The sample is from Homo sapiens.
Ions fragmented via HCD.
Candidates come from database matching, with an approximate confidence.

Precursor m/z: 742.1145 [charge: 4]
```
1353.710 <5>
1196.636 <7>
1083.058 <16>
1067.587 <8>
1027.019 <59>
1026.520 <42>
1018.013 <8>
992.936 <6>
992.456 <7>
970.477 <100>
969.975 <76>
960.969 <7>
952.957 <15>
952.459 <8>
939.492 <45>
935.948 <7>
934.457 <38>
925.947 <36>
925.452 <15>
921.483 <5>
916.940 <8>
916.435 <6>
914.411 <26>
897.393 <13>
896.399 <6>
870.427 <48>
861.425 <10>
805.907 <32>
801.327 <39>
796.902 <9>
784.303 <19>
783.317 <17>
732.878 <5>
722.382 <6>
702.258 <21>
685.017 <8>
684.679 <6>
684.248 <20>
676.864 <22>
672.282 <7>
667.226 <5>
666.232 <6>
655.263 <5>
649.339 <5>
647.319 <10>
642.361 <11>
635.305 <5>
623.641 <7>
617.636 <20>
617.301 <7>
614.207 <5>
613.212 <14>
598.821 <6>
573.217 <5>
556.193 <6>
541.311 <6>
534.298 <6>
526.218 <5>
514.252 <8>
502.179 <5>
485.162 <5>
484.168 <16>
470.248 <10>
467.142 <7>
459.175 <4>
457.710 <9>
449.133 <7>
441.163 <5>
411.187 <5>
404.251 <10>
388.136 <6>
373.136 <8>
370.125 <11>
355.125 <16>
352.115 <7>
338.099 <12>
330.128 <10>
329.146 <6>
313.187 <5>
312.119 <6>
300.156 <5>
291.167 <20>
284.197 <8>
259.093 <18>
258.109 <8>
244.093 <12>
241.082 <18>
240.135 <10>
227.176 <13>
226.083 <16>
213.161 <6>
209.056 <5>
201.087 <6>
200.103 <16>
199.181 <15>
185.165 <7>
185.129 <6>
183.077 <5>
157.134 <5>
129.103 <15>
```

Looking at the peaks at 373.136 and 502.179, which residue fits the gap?
The residue matching the gap of 129.043 is glutamate (E), residue mass 129.043.

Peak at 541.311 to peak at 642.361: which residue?
Measured gap 101.050 versus residue mass 101.048: a match to threonine (T).

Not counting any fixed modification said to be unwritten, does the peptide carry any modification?
Nope.

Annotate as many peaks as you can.
y3 +SGK 291.167
y4 +L 404.251
y5 +H 541.311
y6 +T 642.361
y9 +PAE 939.492
y9(2+) 470.248
y10 +K 1067.587
y10(2+) 534.298
y11 +E 1196.636
y11(2+) 598.821
y13(2+) +GV 676.864
y15(2+) +EE 805.907
y16(2+) +E 870.427
y17(2+) +Q 934.457
y18(2+) +A 969.975
y19(2+) +L 1026.520
y19(3+) 684.679
y20(2+) +I 1083.058
y20(3+) 722.382
b2 +EN 244.093
b3 +E 373.136
b4 +E 502.179
b6 +EA 702.258
b7 +V 801.327
b8 +I 914.411
y1-H2O 129.103
y9-H2O 921.483
y14-NH3(2+) 732.878
y15-H2O(2+) 796.902
y16-H2O(2+) 861.425
y17-H2O(2+) 925.452
y17-NH3(2+) 925.947
y18-H2O(2+) 960.969
y19-NH3(2+) 1018.013
b2-H2O 226.083
b3-H2O 355.125
b4-H2O 484.168
b5-H2O 613.212
b6-H2O 684.248
b7-H2O 783.317
b7-NH3 784.303
b8-H2O 896.399
b8-NH3 897.393
int(LA-CO) 157.134
int(EA-H2O) 183.077
int(LA) 185.129
int(VI-CO) 185.165
int(IL-CO) 199.181
int(AQ) 200.103
int(EA) 201.087
int(VI) 213.161
int(IL) 227.176
int(EE-H2O) 241.082
int(QE) 258.109
int(EE) 259.093
int(AVI) 284.197
int(EAV) 300.156
int(EEA-H2O) 312.119
int(LAQ) 313.187
int(AQE) 329.146
int(EEA) 330.128
int(EEE-H2O) 370.125
int(EEE) 388.136
int(EEEA) 459.175
y19(3+) iso1 685.017
y18(2+) iso1 970.477
y19(2+) iso1 1027.019

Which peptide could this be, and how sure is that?
  ENEEEAVILAQEEEGVEKPAETHLSGK - 99%

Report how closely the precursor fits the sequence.
Theoretical m/z = 742.1123, thus error = +3.0 ppm.

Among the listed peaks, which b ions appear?
b2, b3, b4, b6, b7 and b8.

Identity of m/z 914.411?
The signal at m/z 914.411 is annotated b8: the first 8 residues (ENEEEAVI), charge 1+.

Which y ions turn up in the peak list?
y3, y4, y5, y6, y9, y10, y11, y13, y15, y16, y17, y18, y19 and y20.